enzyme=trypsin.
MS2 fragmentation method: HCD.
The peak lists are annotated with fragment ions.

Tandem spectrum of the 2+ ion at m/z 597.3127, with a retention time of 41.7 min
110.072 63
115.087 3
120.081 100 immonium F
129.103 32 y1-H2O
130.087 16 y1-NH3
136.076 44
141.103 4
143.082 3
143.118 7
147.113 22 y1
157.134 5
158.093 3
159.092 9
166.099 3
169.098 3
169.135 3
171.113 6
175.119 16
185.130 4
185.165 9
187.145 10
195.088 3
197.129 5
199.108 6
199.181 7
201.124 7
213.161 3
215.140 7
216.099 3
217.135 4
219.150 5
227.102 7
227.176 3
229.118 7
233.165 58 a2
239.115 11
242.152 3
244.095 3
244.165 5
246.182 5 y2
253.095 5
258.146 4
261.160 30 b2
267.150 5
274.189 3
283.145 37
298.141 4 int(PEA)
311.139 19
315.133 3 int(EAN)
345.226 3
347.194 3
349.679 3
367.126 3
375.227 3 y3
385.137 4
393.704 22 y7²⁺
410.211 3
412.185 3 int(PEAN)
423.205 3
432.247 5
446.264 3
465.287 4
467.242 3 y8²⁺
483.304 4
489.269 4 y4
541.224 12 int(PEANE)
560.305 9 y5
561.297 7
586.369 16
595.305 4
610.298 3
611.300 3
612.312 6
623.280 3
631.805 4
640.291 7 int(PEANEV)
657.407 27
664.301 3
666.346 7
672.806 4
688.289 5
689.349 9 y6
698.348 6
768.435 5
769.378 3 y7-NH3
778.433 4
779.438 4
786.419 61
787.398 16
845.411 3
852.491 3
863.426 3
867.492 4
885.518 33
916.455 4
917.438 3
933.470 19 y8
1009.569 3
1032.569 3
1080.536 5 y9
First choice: IFFPEANEVK
Assignment confidence: confident, 99%
Elemental formula: C57H84N12O16
Calculated mass: 1192.6128 Da
Bonds covered: 9 of 9
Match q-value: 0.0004
Observed mass: 1192.611 Da
Residues whose order the peaks leave open: none